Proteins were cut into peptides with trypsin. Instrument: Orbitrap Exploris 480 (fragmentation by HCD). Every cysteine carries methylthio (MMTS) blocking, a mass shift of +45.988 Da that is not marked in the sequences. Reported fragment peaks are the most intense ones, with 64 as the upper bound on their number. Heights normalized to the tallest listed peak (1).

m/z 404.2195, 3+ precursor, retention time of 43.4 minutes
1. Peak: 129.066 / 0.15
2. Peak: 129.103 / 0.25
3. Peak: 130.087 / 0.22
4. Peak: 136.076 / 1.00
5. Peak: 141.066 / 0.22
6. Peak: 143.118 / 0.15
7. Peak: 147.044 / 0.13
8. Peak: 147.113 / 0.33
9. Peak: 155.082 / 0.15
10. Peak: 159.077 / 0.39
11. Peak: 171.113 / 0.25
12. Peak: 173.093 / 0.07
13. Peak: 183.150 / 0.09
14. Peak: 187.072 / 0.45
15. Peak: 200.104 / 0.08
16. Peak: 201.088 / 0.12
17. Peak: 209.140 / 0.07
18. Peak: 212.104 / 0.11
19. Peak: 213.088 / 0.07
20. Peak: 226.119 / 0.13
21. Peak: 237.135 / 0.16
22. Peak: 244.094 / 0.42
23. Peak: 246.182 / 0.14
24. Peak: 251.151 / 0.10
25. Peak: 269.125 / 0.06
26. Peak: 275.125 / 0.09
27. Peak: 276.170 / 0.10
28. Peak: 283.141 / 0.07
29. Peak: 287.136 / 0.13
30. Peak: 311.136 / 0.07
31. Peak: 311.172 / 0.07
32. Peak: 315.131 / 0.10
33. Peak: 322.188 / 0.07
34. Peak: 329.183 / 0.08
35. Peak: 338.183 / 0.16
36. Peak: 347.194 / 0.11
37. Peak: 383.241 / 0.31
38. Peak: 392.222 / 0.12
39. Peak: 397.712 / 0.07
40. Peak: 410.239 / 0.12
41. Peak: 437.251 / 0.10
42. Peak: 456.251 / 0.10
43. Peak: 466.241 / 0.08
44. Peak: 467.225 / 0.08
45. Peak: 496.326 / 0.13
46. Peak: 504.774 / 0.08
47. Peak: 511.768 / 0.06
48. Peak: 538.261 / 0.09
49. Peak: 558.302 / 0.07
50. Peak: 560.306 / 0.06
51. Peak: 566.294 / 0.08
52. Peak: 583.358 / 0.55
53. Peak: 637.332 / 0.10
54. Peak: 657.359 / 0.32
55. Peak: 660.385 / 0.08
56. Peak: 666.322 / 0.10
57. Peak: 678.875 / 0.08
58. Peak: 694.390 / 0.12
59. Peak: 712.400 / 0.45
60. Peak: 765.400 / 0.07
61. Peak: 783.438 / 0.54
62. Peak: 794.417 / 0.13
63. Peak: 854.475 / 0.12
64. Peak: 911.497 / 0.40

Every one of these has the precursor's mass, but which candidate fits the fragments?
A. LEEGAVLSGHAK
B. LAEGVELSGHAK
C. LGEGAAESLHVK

C
The counts of b and y ions that match are 2 for A, 2 for B and 12 for C.

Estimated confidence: 99%
Fragment annotation: 129.10 [y1-H2O], 130.09 [y1-NH3], 143.12 [a2], 147.11 [y1], 171.11 [b2], 200.10 [internal GAA], 244.09 [internal GEG], 246.18 [y2], 315.13 [internal GEGA], 338.18 [internal SLH], 383.24 [y3], 392.22 [y7^2+], 437.25 [internal SLHV], 456.25 [y9^2+], 467.23 [internal ESLH], 496.33 [y4], 511.77 [y10-H2O^2+], 583.36 [y5], 694.39 [y6-H2O], 712.40 [y6], 783.44 [y7], 854.48 [y8], 911.50 [y9]